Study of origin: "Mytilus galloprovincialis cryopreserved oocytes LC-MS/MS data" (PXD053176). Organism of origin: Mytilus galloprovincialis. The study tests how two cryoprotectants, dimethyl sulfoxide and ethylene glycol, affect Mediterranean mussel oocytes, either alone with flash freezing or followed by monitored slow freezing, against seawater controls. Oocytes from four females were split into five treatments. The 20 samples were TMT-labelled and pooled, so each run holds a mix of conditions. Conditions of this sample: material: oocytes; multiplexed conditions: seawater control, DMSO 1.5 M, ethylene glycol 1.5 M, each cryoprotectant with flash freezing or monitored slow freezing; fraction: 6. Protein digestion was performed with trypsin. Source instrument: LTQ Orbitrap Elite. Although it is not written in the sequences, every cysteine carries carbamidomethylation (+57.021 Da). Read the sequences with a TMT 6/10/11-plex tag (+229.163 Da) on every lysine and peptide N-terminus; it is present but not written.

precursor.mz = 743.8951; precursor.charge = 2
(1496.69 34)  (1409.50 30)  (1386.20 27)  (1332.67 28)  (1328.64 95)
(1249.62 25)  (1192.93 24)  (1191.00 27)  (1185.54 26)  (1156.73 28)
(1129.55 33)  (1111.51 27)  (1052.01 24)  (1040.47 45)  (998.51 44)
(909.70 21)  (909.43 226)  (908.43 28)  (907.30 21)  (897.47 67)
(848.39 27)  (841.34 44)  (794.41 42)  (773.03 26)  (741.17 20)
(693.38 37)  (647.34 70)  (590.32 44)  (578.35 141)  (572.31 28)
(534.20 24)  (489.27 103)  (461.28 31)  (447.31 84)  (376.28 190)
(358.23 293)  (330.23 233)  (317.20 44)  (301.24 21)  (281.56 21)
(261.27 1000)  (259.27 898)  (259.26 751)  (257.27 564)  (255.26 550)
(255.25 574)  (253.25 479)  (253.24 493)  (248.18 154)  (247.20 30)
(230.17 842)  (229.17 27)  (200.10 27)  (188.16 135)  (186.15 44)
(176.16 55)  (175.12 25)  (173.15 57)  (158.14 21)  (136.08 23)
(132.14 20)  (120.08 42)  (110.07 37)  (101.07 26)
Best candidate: QMTGFDMAK - firm, 99%
Precursor error: +2.1 ppm
Bonds covered: 8 of 8
Species: Mytilus galloprovincialis
Precursor neutral mass: 1485.776 Da
Assigned peaks:
immonium Q: 101.07
immonium F: 120.08
whole tag: 230.17
a1+: 330.23
b1+: 358.23
y1+: 376.28
y2+: 447.31
a2+: 461.28
b2+: 489.27
b3-H2O+: 572.31
y3+: 578.35
b3+: 590.32
b4+: 647.34
y4+: 693.38
b5+: 794.41
y6+: 897.47
b6+: 909.43
y7+: 998.51
b7+: 1040.47
b8+: 1111.51
y8+: 1129.55